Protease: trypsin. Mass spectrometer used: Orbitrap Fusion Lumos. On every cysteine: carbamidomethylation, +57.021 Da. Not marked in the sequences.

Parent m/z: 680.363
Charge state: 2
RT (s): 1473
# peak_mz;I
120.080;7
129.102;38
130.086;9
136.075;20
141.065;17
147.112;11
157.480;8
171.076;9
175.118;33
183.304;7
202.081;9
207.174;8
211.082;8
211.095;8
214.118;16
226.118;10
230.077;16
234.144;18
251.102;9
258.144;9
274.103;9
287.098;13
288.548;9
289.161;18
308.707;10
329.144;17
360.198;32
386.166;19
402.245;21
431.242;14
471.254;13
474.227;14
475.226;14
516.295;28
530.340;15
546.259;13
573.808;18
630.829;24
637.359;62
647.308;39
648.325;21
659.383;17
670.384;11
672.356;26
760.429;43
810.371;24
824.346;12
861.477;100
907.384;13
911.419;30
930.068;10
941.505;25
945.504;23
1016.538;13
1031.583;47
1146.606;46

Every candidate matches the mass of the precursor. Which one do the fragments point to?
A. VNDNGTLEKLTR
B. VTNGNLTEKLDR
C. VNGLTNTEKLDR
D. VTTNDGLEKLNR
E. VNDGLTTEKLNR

E
b and y ions that find a matching peak: 8 for A, 2 for B, 5 for C, 6 for D and 16 for E.

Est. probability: 99%
Peak annotations: 175.12 -> y1 | 202.08 -> int. ND-CO | 214.12 -> b2 | 230.08 -> int. ND | 258.14 -> int. EK | 287.10 -> int. NDG | 289.16 -> y2 | 329.14 -> b3 | 386.17 -> b4 | 402.25 -> y3 | 431.24 -> y7 2+ | 516.30 -> y9 2+ | 530.34 -> y4 | 573.81 -> y10 2+ | 630.83 -> y11 2+ | 659.38 -> y5 | 760.43 -> y6 | 861.48 -> y7 | 1031.58 -> y9 | 1146.61 -> y10